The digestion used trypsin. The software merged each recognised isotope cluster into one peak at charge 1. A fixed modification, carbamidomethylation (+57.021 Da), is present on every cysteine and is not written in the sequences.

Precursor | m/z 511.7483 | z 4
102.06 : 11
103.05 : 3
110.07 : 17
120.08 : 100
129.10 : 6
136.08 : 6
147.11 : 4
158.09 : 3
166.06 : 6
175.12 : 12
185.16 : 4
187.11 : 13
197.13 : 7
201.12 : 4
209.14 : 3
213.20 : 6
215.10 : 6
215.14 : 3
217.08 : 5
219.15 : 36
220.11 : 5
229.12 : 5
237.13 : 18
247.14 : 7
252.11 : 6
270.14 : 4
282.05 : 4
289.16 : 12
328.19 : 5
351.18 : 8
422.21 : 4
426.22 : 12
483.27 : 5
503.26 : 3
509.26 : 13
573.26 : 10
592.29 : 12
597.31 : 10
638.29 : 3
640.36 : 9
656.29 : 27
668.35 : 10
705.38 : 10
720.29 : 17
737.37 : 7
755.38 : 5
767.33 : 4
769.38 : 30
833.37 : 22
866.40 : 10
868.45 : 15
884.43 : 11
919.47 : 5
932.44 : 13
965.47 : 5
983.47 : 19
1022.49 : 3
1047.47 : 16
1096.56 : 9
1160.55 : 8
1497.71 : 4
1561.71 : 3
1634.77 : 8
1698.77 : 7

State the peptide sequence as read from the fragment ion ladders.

Converting the precursor at m/z 511.7483 (4+) to neutral mass gives 2042.964 Da.

Series: y; read from: C-terminus; start: water plus a proton (19.018):
y1 175.12: +156.10 = R
y2 289.16: +114.04 = N
y3 426.22: +137.06 = H
y4 573.26: +147.04 = M(+15.99)
y5 720.29: +147.03 = M(+15.99)
y6 833.37: +113.08 = L/I
y7 932.44: +99.07 = V
y8 1047.47: +115.03 = D
y9 1160.55: +113.08 = L/I
y ion 1561.71: +401.16 = residues not identified by this step
y ion 1698.77: +137.06 = H
Step from the last y ion to MH+: 345.20 = residues not identified by this step

For the b series, read from the N-terminus and start from a proton (1.007):
b2 247.14: +246.13 = a gap (could be F + V, in either order)
b4 483.27: +236.13 = a gap (could be H + V, in either order)
b5 597.31: +114.04 = N
b6 668.35: +71.04 = A
b7 755.38: +87.03 = S
b8 884.43: +129.05 = E

Across the two ladders, b 247.14 to the complement of y 1698.77: 99.07 = V

What the steps support is <246.13>VHNASELDVLM[Oxidation]M[Oxidation]HNR; they leave the rest open. L = Leu or Ile.

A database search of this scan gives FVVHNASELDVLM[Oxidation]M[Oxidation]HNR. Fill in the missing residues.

The gap of 246.13 is FV, calculated 246.137.
The peptide's calculated mass is 2042.967 Da.

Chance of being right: 99%
Marked peaks:
Imm-E 102.06
Imm-H 110.07
Imm-F 120.08
y1-NH3+ 158.09
y1+ 175.12
int. DV-CO 187.11
int. LD-CO 201.12
int. VH-CO 209.14
int. DV 215.10
int. SE 217.08
a2+ 219.15
int. LD 229.12
int. VH 237.13
b2+ 247.14
int. HN 252.11
y2+ 289.16
int. LDV 328.19
int. VHN 351.18
int. VHNA 422.21
y3+ 426.22
b4+ 483.27
y4-CH4SO+ 509.26
y4+ 573.26
b5+ 597.31
a6+ 640.36
y5-CH4SO+ 656.29
b6+ 668.35
y5+ 720.29
b7-H2O+ 737.37
b7+ 755.38
y6-CH4SO+ 769.38
y6+ 833.37
y7-CH4SO+ 868.45
b8+ 884.43
y7+ 932.44
y8-CH4SO+ 983.47
prec++ 1022.49
y8+ 1047.47
y9-CH4SO+ 1096.56
y9+ 1160.55
y13-CH4SO+ 1497.71
y13+ 1561.71
y14-CH4SO+ 1634.77
y14+ 1698.77